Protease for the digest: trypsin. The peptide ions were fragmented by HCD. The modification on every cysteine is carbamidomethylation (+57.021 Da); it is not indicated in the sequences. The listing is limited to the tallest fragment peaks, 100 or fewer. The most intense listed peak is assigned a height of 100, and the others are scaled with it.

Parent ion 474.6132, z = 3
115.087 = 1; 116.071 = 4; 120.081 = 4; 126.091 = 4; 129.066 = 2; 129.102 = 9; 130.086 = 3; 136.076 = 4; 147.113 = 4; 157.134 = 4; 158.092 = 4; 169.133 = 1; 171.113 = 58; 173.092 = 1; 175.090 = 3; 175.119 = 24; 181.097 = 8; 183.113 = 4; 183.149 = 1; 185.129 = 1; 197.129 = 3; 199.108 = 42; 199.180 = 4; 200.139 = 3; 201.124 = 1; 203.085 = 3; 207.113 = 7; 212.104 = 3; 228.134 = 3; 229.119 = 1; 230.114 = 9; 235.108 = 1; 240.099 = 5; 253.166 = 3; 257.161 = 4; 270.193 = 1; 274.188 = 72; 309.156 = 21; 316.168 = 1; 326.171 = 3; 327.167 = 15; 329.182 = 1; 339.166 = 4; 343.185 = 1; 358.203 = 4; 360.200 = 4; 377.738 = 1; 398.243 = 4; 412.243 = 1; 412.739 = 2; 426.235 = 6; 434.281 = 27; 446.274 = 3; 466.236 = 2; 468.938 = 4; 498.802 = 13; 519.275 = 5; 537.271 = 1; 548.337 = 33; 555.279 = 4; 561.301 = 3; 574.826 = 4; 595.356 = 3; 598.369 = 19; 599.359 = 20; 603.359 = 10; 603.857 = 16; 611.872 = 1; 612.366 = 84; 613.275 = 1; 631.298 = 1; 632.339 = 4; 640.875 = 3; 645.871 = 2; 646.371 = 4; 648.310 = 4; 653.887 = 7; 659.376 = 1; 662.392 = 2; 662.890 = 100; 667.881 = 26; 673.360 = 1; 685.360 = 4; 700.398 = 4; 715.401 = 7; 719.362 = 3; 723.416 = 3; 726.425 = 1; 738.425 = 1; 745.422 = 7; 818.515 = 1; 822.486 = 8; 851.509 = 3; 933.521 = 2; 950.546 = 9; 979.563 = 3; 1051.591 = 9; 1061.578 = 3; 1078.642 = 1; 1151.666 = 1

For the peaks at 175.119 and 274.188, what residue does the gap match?
With a residue mass of 99.068, valine (V) matches the gap of 99.069.

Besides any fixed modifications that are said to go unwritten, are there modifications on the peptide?
Yes, the peptide bears deamidation on Q5.

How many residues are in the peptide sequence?
It contains 12 residues.

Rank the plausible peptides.
PTQVQ(deam)LRPVQVR (0.90); else PTQVQLRPVQ(deam)VR (0.10)
Same sequence; the site is what is uncertain.

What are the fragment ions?
158.092: y1-NH3; 169.133: internal PV-CO; 171.113: a2; 175.119: y1; 181.097: b2-H2O; 197.129: internal PV; 199.108: b2; 200.139: internal QV-CO; 201.124: internal VQ(deam)-CO; 212.104: internal TQ-H2O; 228.134: internal QV; 229.119: internal VQ(deam); 230.114: internal TQ; 257.161: y2-NH3; 270.193: internal LR; 274.188: y2; 309.156: b3-H2O; 327.167: b3; 329.182: internal TQV; 377.738: y6++; 398.243: a4; 412.739: b7++; 426.235: b4; 434.281: y7++; 468.938: p-NH3+++; 498.802: y8++; 537.271: b5-H2O; 548.337: y9++; 555.279: b5; 574.826: b10++; 598.369: y5; 603.857: y10-NH3++; 612.366: y10++; 653.887: y11-H2O++; 662.890: y11++; 979.563: y8-NH3; 1078.642: y9-NH3

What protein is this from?
Platelet-derived growth factor subunit B (PDGFB, P01127), residues 143 to 154.

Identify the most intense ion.
Assignment for m/z 662.890: y11++, i.e. the last 11 residues (TQVQLRPVQVR), charge 2+.